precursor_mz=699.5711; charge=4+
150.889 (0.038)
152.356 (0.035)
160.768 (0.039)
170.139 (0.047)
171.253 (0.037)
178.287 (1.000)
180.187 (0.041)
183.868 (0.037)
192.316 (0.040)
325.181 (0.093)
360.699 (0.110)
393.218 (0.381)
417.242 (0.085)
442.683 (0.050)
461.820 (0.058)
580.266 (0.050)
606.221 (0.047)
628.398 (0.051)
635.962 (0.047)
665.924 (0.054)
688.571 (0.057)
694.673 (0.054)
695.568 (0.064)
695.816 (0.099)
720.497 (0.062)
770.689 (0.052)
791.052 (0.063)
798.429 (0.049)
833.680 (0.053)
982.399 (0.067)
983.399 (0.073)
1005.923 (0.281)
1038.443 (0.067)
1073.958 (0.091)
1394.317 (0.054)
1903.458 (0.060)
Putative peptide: RLNHQAISATHC[Carbamidomethyl]C[Carbamidomethyl]EC[Carbamidomethyl]GDPIDERR (0.60)
Precursor neutral mass: 2794.255 Da
Peaks accounted for:
- 325.181: b5(2+)
- 360.699: b6(2+)
- 393.218: y6(2+)
- 417.242: b7(2+)
- 1005.923: b17(2+)
- 1038.443: y17(2+)
- 1073.958: y18(2+)

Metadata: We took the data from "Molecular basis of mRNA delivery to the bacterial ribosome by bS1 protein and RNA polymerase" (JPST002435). Species of origin: Escherichia coli. Experimental condition: fraction: peptide SEC fraction 10. The protein sample was treated with trypsin for digestion. Acquisition: HCD on Orbitrap Fusion Lumos.